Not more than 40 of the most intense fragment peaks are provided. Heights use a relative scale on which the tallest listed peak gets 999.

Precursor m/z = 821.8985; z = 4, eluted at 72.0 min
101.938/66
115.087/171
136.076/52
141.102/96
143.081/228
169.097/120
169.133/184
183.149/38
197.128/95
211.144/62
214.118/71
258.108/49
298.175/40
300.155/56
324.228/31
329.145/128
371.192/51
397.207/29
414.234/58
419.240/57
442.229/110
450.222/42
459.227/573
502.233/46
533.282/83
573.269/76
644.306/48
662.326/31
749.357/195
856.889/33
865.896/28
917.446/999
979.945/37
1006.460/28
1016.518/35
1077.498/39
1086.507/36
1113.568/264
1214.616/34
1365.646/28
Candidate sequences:
1. AAADLMAYC[+57.0215]EAHAKEDPLLTPVPASENPFR, probable
Modifications: carbamidomethylation on C9
Formula: C144H222N38O46S2
Error: +0.2 ppm
Bonds covered: 14 of 29
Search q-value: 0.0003
Identified fragments: [(917.446, "y8"), (459.227, "y8++"), (1113.568, "y10"), (143.081, "b2"), (749.357, "y6"), (169.133, "int PV-CO"), (115.087, "a2"), (329.145, "b4"), (169.097, "int PA"), (442.229, "b5"), (141.102, "int PA-CO"), (197.128, "int PV"), (533.282, "y4"), (573.269, "b6"), (214.118, "b3"), (211.144, "int PL"), (414.234, "a5"), (419.240, "y3"), (300.155, "int ADL"), (136.076, "Y immonium"), (371.192, "int AADL"), (258.108, "int AAD"), (644.306, "b7"), (450.222, "y8-H2O++"), (298.175, "int TPV"), (1077.498, "b20-H2O++"), (183.149, "int PL-CO"), (1086.507, "b20++"), (1016.518, "y9"), (1214.616, "y11"), (662.326, "y5"), (324.228, "int PLL")]

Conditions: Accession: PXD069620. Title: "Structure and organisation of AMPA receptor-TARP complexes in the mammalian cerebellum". In terms of species, the sample is from Sus scrofa domesticus. Conditions of this sample: material: cerebellar synaptosome AMPA receptor complexes; treatment: GluA4 nanobody (Nb74) pull-down. The protease used was trypsin. Recorded with HCD fragmentation (instrument: Q Exactive Plus).